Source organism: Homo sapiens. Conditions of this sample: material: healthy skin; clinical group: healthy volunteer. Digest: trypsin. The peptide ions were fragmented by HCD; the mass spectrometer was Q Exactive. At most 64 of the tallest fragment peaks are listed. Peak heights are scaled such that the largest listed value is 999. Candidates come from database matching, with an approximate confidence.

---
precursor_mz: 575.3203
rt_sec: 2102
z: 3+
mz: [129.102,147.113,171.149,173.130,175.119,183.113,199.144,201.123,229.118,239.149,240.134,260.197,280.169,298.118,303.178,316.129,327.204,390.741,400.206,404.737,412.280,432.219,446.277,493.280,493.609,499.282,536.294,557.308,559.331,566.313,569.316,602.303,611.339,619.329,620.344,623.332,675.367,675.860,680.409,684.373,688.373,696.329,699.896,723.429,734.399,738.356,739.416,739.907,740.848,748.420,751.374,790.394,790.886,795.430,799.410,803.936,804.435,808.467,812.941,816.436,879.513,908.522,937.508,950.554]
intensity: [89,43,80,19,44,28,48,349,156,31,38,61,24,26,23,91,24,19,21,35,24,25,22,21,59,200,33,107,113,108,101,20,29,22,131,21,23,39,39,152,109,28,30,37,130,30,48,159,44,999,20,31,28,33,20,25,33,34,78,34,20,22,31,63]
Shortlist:
* VEPLRAELQEGARQK, 0.99
Modified residues: none; Formula: C73H126N24O24; Calculated monoisotopic mass: 1722.9377 Da; Error: +0.8 ppm; Bonds covered: 8 of 14; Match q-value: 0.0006; Protein match: Apolipoprotein A-I (APOA1, P02647); Location: 143-157; Species: Homo sapiens; Residues whose order the peaks leave open: L4-E7, G11-Q14
Peak identities: 147.113: y1 +K; 559.331: y5; 280.169: y5(2+); 688.373: y6 +E; 816.436: y7 +Q; 699.896: y12(2+); 748.420: y13(2+) +P; 499.282: y13(3+); 812.941: y14(2+) +E; 229.118: b2 +VE; 795.430: b7; 908.522: b8 +L; 129.102: y1-18; 799.410: y7-17; 400.206: y7-17(2+); 739.416: y13-18(2+); 739.907: y13-17(2+); 803.936: y14-18(2+); 804.435: y14-17(2+); 201.123: a2; 569.316: precursor-18(3+); 680.409: internal-PLRAEL